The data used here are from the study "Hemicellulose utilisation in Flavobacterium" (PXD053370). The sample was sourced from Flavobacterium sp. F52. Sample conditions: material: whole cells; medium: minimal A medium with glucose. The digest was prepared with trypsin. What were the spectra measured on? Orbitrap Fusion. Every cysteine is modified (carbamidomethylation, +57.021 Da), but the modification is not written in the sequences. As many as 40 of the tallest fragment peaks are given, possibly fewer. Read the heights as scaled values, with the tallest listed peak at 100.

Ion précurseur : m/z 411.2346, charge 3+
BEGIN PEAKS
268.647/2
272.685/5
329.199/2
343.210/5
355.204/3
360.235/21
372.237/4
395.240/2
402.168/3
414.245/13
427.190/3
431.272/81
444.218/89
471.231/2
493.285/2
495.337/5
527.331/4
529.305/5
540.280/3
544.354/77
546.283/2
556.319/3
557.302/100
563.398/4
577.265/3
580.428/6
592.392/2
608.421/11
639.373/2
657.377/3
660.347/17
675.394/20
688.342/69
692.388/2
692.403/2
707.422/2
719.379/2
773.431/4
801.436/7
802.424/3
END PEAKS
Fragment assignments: {"360.235": "y3 +GKR", "431.272": "y4 +A", "544.354": "y5 +L", "272.685": "y5++", "675.394": "y6 +M", "444.218": "b4", "557.302": "b5 +L", "688.342": "b6 +M", "801.436": "b7 +L", "343.210": "y3-NH3", "414.245": "y4-NH3", "527.331": "y5-NH3", "427.190": "b4-NH3", "540.280": "b5-NH3", "529.305": "a5", "660.347": "a6", "773.431": "a7"}
Candidates, best first:
1) RATDLMLAGKR [very high]
Mods: none
Theoretical neutral mass: 1230.6867 Da
Backbone bonds with an ion: 5 of 10
Protein: Adenosylhomocysteinase (ahcY, A0ABY0L747)
Precursor neutral mass: 1230.682 Da
Stretches of unproven order: R1-D4, G9-R11